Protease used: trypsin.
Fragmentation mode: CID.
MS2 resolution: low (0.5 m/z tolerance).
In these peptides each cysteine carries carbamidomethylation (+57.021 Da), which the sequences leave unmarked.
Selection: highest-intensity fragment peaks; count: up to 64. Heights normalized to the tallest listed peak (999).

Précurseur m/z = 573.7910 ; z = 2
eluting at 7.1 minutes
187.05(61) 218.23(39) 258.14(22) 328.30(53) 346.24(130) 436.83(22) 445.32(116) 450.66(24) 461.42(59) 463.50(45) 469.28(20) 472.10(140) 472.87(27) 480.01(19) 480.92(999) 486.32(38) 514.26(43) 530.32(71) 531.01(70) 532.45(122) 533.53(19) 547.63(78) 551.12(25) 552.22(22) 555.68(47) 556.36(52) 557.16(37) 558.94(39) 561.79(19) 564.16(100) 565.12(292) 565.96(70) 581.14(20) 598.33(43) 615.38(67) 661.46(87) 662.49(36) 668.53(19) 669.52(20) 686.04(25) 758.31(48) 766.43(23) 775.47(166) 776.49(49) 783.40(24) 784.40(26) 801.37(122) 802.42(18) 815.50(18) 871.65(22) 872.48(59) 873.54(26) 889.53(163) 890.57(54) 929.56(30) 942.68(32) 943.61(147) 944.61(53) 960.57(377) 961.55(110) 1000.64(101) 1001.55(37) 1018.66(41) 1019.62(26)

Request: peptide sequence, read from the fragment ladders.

The precursor's neutral mass is 1145.567 Da, given m/z 573.7910 and charge 2+.

Take water plus a proton (19.018) as the start and read the y series from the C-terminus:
y2 218.23: +199.21 = a gap that could be A + K/Q
y3 346.24: +128.01 = K/Q
y4 461.42: +115.18 = D
y5 532.45: +71.03 = A
y6 661.46: +129.01 = E
y7 775.47: +114.01 = N
y8 889.53: +114.06 = N
y9 960.57: +71.04 = A
MH+ minus the last y ion: 186.00 = a gap that could be W, or A + D, or E + G, or S + V

b series, reading in from the N-terminus, initial value a proton (1.007):
b ion 258.14: +257.13 = a gap that could be A + W, or C(+57.02) + P, or E + K/Q, or R + T
b ion 486.32: +228.18 = a gap that could be D + L/I, or E + V, or M + P, or N + N
b ion 615.38: +129.06 = E
b ion 801.37: +185.99 = a gap that could be W, or A + D, or E + G, or S + V
b ion 929.56: +128.19 = K/Q
b ion 1000.64: +71.08 = A
Step from the last b ion to MH+ less water: 127.92 = K/Q

Combined: <gap 186.00>ANNEAD(K/Q)A(K/Q). These steps give only the mass of each gap.

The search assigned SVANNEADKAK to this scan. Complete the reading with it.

186.00 Da is SV, whose residues add up to 186.100.
The whole peptide comes to 1145.568 Da, against 1145.567 measured.

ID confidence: 99%
Fragment matches: [(218.23, "y2"), (258.14, "b3"), (328.30, "y3-H2O"), (346.24, "y3"), (445.32, "y8++"), (461.42, "y4"), (469.28, "b5-NH3"), (472.10, "y9-H2O++"), (480.92, "y9++"), (486.32, "b5"), (530.32, "y10++"), (532.45, "y5"), (533.53, "y5 13C"), (565.12, "prec-H2O++"), (598.33, "b6-NH3"), (615.38, "b6"), (661.46, "y6"), (662.49, "y6 13C"), (775.47, "y7"), (776.49, "y7 13C"), (783.40, "b8-H2O"), (784.40, "b8-NH3"), (801.37, "b8"), (802.42, "b8 13C"), (872.48, "y8-NH3"), (873.54, "y8-NH3 13C"), (889.53, "y8"), (890.57, "y8 13C"), (929.56, "b9"), (943.61, "y9-NH3"), (944.61, "y9-NH3 13C"), (960.57, "y9"), (961.55, "y9 13C"), (1000.64, "b10"), (1001.55, "b10 13C")]